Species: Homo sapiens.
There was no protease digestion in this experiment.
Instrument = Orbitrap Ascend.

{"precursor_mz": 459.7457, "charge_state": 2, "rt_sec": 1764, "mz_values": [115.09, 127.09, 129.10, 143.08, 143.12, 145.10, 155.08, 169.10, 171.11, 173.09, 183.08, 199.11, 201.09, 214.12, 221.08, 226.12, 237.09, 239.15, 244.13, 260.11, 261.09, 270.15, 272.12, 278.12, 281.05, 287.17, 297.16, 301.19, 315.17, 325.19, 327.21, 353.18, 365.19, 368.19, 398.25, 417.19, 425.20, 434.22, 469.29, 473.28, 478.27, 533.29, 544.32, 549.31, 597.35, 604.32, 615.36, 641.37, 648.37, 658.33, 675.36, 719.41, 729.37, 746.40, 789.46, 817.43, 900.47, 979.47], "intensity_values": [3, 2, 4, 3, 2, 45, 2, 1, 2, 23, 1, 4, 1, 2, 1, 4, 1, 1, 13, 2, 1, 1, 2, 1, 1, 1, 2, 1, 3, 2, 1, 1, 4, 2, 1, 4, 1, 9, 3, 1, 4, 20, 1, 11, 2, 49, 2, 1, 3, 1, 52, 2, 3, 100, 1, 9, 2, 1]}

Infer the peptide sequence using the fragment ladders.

Precursor record: m/z 459.7457 | charge 2+ | neutral mass 917.477 Da.

Here is the y series, read from the C-terminus and starting from water plus a proton (19.018):
y2 278.12: +259.10 = a gap consistent with C + R, or M + Q
y3 434.22: +156.10 = R
y4 533.29: +99.07 = V
y5 604.32: +71.03 = A
y6 675.36: +71.04 = A
y7 746.40: +71.04 = A
y8 817.43: +71.03 = A
Going from the last y ion to the whole peptide (MH+): 101.05 = T

Reading from the N-terminal end, the b series starts at a proton (1.007):
b2 173.09: +172.08 = a gap consistent with A + T
b3 244.13: +71.04 = A
b4 315.17: +71.04 = A
b? 641.37: +326.20 = a gap, left open
Delta (MH+ - H2O - last b): 259.10 = a gap consistent with C + R, or M + Q

Result: TAAAAVR(259.10 Da), incomplete where a mass is shown.

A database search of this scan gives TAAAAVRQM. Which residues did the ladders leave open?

QM accounts for the 259.10 gap (calc. 259.099).
The peptide's calculated mass is 917.475 Da.

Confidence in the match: 99%
Fragment assignments: 115.09 [AA-CO internal], 143.08 [AA internal], 143.12 [AV-CO internal], 145.10 [a2], 155.08 [b2-H2O], 171.11 [AV internal], 173.09 [b2], 214.12 [AAA internal], 226.12 [b3-H2O], 244.13 [b3], 260.11 [y2-H2O], 261.09 [y2-NH3], 278.12 [y2], 287.17 [a4], 297.16 [b4-H2O], 315.17 [b4], 327.21 [AVR internal], 365.19 [y7-NH3²⁺], 368.19 [b5-H2O], 398.25 [AAVR internal], 417.19 [y3-NH3], 434.22 [y3], 533.29 [y4], 604.32 [y5], 641.37 [b7], 658.33 [y6-NH3], 675.36 [y6], 729.37 [y7-NH3], 746.40 [y7], 817.43 [y8]